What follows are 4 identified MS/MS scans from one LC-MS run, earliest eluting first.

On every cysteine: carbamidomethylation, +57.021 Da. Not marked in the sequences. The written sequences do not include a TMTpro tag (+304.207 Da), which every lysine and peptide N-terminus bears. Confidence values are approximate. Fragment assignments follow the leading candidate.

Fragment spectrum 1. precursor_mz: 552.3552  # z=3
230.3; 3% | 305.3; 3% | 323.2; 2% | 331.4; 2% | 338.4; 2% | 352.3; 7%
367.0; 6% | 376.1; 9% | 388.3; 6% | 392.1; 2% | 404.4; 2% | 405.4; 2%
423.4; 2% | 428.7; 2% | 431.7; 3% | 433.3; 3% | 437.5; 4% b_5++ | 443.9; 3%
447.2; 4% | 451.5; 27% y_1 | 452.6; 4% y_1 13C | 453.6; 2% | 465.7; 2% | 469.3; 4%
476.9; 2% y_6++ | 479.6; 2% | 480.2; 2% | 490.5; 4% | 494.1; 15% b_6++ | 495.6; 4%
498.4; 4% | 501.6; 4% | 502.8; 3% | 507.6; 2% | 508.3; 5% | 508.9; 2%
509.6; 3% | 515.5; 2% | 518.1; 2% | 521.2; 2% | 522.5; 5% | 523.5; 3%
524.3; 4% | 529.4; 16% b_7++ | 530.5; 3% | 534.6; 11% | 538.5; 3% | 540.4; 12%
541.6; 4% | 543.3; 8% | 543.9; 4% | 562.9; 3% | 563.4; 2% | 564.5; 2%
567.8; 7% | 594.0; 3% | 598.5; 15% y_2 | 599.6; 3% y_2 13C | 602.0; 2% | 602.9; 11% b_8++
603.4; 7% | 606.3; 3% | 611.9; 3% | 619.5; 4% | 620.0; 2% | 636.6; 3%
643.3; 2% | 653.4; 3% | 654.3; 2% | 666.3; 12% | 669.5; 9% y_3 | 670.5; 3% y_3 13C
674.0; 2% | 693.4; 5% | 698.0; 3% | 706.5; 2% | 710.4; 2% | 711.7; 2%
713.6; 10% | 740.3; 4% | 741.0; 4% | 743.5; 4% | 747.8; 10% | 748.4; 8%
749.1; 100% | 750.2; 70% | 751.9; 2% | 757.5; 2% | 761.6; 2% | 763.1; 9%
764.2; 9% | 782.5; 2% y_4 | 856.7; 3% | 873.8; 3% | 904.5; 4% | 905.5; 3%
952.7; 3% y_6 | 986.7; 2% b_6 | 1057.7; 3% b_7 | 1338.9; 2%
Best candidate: RLEGLLAFK 0.98
PTMs: only the fixed ones | Precursor mass error: +0.6 ppm | Cleavages seen: 5 of 8 | Precursor neutral mass: 1654.044 Da | Peptide ends: one end was not made by the enzyme

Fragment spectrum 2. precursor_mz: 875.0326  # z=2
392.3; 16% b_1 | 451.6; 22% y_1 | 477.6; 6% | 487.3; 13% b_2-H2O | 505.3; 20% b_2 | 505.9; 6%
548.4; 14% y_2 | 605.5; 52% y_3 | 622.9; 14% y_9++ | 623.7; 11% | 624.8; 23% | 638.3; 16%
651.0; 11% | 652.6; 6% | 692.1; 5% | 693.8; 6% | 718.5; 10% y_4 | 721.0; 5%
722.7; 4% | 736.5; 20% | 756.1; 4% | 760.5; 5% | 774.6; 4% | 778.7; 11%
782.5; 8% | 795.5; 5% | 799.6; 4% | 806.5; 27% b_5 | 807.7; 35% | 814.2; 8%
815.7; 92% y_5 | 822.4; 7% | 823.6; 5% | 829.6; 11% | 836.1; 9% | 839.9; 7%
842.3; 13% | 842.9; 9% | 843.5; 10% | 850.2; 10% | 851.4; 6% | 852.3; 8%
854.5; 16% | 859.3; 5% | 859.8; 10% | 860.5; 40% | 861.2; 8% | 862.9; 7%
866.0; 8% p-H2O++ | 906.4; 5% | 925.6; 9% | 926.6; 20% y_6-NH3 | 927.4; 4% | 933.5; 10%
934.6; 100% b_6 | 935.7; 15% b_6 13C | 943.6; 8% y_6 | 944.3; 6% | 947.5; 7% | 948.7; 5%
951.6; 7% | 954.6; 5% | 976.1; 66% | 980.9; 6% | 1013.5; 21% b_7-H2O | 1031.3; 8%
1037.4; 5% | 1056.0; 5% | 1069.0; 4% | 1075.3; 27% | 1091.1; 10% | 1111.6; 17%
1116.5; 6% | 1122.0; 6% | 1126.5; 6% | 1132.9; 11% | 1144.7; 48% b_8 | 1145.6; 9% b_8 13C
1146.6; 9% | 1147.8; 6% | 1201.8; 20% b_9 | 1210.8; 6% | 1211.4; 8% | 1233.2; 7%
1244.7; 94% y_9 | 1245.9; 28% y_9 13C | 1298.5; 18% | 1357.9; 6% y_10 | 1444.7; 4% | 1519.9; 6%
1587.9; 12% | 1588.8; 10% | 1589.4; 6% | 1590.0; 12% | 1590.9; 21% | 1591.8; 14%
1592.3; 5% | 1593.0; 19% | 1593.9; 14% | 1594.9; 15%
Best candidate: SLPGFQPIGPK 0.99
PTMs: only the fixed ones | Precursor mass error: +1.4 ppm | Cleavages seen: 8 of 10 | Precursor neutral mass: 1748.051 Da | Peptide ends: one end was not made by the enzyme

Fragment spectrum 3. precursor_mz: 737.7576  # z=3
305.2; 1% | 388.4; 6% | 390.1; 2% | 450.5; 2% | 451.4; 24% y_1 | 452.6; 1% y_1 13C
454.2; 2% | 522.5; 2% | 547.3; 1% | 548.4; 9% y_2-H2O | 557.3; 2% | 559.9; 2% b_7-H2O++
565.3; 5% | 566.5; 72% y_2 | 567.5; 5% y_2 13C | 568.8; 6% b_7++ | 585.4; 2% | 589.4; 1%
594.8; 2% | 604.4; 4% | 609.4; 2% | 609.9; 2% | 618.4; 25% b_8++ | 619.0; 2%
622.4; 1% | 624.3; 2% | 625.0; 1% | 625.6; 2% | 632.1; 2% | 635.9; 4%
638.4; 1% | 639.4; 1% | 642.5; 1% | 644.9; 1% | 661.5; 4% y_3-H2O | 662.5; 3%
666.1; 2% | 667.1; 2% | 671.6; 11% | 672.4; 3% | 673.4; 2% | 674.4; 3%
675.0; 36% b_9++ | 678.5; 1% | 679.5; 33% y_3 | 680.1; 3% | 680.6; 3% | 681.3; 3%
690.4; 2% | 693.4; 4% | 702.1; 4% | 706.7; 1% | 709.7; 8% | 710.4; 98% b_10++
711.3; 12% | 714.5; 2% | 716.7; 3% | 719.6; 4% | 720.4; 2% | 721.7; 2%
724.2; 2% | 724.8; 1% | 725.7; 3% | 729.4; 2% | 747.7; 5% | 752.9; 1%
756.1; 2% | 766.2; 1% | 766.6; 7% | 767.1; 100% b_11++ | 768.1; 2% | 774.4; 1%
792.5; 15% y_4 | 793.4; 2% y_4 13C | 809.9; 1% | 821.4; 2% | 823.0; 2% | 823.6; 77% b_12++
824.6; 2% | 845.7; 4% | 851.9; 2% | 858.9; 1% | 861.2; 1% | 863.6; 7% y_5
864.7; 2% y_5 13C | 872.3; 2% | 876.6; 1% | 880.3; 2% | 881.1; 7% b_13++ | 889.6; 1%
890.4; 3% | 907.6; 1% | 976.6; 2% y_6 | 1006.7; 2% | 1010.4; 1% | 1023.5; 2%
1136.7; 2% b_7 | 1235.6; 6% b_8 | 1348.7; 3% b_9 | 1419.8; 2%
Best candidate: LETVCNDVLALLDK 0.99
PTMs: only the fixed ones | Precursor mass error: +1.5 ppm | Cleavages seen: 7 of 13 | Precursor neutral mass: 2210.251 Da | Peptide ends: one end was not made by the enzyme

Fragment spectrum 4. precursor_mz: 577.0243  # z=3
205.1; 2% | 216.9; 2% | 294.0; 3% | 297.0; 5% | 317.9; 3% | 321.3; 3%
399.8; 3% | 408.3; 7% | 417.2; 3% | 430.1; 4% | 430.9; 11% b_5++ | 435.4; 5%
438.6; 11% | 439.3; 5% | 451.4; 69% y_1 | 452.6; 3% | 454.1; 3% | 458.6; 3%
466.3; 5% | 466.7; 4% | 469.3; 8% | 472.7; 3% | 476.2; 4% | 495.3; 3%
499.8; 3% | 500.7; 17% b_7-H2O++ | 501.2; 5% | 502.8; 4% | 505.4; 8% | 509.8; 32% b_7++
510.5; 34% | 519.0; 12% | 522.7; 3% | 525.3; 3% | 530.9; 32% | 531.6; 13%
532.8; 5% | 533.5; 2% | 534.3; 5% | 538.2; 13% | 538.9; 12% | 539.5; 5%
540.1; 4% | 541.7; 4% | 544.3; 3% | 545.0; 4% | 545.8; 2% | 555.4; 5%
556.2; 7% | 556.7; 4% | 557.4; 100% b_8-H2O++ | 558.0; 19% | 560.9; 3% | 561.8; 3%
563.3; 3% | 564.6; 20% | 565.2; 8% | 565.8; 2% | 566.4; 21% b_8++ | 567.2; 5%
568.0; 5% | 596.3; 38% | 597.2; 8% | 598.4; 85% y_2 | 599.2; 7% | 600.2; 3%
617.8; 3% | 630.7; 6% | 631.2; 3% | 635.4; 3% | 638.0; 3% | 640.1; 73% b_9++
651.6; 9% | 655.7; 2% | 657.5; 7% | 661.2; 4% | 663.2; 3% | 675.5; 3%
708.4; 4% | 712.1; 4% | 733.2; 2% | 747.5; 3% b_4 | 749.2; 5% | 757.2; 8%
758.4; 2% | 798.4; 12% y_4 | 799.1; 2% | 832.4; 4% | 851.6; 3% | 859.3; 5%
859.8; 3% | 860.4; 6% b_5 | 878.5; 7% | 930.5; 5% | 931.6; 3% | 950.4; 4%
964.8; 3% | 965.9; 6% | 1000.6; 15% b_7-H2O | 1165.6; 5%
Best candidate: PMTLLASLFK 0.99
PTMs: only the fixed ones | Precursor mass error: +0.3 ppm | Cleavages seen: 6 of 9 | Precursor neutral mass: 1728.051 Da

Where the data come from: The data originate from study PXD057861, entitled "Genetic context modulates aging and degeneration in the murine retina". The sample was prepared from Mus musculus. Sample details: material: retina; mixed conditions: nine mouse strains at 4, 12 and 18 months, both sexes, plus pooled carrier channel. Digest: trypsin. MS2 spectra: CID, acquired on Orbitrap Eclipse. MS2 resolution: low (0.5 m/z tolerance).